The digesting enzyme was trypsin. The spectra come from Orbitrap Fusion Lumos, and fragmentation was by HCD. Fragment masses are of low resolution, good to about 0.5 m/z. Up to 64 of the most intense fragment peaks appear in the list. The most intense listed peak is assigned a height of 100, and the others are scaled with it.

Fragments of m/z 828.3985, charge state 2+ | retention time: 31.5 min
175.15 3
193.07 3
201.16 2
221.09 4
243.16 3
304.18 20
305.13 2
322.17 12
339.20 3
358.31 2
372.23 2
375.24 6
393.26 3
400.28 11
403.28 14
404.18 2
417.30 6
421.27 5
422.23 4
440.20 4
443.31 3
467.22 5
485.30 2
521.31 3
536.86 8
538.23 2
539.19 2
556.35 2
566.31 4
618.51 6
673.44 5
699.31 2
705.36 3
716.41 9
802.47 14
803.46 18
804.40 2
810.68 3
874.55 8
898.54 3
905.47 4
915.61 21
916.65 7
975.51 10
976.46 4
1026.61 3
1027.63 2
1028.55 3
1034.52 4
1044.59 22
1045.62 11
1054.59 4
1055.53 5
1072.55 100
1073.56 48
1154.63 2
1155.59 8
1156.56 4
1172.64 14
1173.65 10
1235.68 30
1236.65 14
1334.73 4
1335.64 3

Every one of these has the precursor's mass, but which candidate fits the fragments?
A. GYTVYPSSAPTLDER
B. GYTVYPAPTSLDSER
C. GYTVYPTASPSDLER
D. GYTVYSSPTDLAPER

Result: C, GYTVYPTASPSDLER.

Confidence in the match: 99%
Interpreted peaks:
175.15: y1
193.07: a2
221.09: b2
304.18: y2 or b3-H2O
322.17: b3
393.26: a4
400.28: y3-NH3
403.28: b4-H2O
404.18: b4-H2O isotope
417.30: y3
421.27: b4
536.86: y10++
556.35: a5
566.31: b5-H2O
618.51: y11++
699.31: y6-NH3
716.41: y6
803.46: y7
804.40: y7 isotope
874.55: y8
975.51: y9
976.46: y9 isotope
1054.59: y10-H2O
1055.53: y10-NH3
1072.55: y10
1073.56: y10 isotope
1235.68: y11
1236.65: y11 isotope